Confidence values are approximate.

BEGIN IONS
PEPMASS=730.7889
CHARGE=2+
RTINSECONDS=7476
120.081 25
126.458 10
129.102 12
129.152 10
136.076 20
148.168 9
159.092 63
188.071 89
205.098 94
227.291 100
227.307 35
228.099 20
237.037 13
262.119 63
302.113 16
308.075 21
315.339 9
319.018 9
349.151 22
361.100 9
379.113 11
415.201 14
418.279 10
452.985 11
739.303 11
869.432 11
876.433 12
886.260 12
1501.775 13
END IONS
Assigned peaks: y1 = 205.098, y2 = 262.119, y3 = 349.151, b2 = 237.037, b3 = 308.075, b4 = 379.113, b9 = 886.260, b4-H2O = 361.100, W immonium = 159.092
Peptide candidates: {"SC(mmts)AAAGTEC(mmts)LISGW": "secure"}
Mods: methylthio (MMTS) blocking on C2 and methylthio (MMTS) blocking on C9; Theoretical neutral mass: 1459.5604 Da; Cleavages seen: 7 of 13; Organism: Sus scrofa

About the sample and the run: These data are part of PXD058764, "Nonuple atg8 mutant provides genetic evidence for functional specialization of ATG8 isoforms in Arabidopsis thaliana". Sample from Arabidopsis thaliana. Experimental condition: strain: Col-0; material: seedlings, 7-day-old; extract: streptavidin pull-down of biotinylated proteins, on-bead trypsin digest. enzyme=trypsin. Fragment spectra were generated by HCD and measured on Orbitrap Exploris 480.